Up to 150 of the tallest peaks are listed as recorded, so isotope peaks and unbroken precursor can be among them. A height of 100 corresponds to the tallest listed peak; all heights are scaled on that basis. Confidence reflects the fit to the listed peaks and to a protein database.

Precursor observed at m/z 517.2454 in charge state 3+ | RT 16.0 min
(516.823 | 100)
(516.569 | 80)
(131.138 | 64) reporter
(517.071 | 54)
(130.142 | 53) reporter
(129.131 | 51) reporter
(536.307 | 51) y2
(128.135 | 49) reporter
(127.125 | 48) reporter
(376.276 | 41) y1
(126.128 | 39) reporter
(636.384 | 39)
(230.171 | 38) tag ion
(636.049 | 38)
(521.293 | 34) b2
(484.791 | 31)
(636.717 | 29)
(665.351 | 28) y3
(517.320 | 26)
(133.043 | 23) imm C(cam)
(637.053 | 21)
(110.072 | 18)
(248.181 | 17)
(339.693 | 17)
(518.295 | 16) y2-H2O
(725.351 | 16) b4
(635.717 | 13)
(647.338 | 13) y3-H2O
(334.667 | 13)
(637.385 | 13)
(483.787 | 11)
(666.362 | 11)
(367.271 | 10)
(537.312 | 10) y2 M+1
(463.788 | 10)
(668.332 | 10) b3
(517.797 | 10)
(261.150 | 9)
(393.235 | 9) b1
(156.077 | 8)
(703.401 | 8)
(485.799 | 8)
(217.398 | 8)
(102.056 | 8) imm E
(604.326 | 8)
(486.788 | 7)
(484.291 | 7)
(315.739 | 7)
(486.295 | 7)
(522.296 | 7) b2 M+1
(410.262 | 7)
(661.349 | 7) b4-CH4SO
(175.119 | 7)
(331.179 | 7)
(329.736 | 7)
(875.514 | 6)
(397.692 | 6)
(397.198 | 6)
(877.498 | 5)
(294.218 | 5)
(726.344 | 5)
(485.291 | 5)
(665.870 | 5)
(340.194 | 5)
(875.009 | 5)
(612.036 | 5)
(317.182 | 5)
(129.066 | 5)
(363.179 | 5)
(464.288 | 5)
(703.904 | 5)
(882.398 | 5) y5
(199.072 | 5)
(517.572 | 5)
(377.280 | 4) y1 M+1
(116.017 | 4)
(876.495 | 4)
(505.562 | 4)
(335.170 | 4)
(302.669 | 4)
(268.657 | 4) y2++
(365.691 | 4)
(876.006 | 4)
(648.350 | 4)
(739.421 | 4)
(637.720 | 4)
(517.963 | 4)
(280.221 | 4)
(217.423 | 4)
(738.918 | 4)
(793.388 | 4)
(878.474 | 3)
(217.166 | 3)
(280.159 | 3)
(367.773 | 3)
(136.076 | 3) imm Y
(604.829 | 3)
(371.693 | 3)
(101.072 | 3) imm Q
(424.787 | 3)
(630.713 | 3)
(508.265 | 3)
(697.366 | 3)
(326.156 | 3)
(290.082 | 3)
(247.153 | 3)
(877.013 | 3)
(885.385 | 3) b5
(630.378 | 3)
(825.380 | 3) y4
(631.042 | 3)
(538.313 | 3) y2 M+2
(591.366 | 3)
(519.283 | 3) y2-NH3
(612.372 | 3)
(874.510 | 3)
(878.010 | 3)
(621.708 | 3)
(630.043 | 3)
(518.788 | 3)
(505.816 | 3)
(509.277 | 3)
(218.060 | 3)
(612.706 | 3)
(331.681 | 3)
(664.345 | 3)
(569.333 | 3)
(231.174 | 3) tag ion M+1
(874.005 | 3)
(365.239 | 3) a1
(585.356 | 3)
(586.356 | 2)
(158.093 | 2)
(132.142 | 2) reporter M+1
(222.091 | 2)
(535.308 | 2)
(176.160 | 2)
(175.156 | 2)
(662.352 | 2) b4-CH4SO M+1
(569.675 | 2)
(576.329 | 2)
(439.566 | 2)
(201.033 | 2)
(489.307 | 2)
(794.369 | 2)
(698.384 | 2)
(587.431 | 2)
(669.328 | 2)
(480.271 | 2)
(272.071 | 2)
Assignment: [TMT6plex]-YQM[Oxidation]GC[Carbamidomethyl]EC[Carbamidomethyl]K[TMT6plex] (prob. 99%)
Formula: C58[13C]8H106N14[15N]2O20S3 | Protein's organism: Rattus norvegicus | Neutral mass: 1548.714 Da | Order not fixed by the main ion series: none

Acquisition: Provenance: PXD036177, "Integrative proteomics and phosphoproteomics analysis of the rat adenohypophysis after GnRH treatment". The sample originates from Rattus norvegicus. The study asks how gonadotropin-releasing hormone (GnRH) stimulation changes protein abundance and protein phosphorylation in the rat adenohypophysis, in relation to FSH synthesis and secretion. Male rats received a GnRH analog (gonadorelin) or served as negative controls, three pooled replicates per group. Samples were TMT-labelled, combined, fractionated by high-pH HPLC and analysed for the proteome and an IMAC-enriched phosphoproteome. The sample: material: adenohypophysis; multiplexed conditions: negative control and GnRH (gonadorelin) treated. The protease here was trypsin. These are HCD spectra acquired on Q Exactive HF.